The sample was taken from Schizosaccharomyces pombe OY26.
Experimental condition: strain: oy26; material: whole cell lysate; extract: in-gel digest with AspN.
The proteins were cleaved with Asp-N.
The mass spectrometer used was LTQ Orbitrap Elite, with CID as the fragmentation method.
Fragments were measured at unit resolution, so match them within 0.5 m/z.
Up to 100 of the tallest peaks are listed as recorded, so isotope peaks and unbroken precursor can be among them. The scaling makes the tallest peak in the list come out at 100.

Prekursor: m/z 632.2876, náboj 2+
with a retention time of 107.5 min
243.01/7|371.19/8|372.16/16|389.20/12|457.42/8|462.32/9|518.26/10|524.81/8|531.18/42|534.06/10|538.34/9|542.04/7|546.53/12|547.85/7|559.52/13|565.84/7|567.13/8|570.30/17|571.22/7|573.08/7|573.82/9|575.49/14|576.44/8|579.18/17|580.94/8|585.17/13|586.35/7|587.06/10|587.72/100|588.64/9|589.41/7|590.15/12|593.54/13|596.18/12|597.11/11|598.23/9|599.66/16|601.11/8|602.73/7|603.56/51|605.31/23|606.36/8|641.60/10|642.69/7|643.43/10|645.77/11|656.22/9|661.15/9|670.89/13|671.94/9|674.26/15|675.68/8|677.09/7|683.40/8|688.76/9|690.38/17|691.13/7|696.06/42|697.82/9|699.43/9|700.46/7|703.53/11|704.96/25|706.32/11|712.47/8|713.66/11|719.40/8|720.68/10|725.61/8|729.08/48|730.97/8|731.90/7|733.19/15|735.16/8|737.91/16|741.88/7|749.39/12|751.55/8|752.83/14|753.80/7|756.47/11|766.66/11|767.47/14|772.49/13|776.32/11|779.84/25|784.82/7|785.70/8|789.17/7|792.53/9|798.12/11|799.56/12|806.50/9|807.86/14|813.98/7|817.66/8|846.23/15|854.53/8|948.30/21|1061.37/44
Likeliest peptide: DC[Carbamidomethyl]WQDSGVLLA
Match confidence: 90%
Modified residues: carbamidomethylation on C2
Elemental formula: C54H82N14O19S
Calculated monoisotopic mass: 1262.5601 Da
Error: +0.4 ppm
Matched intensity: 8%
Bonds covered: 3 of 10
Protein match: Alpha-amylase 3 (aah3, Q9Y7S9)
Location: 187-197
Species: Schizosaccharomyces pombe
Neutral mass: 1262.561 Da
Matched peaks: b4-NH3 (573.08), b4 (590.15), y7 (674.26), b8 (948.30), b9 (1061.37)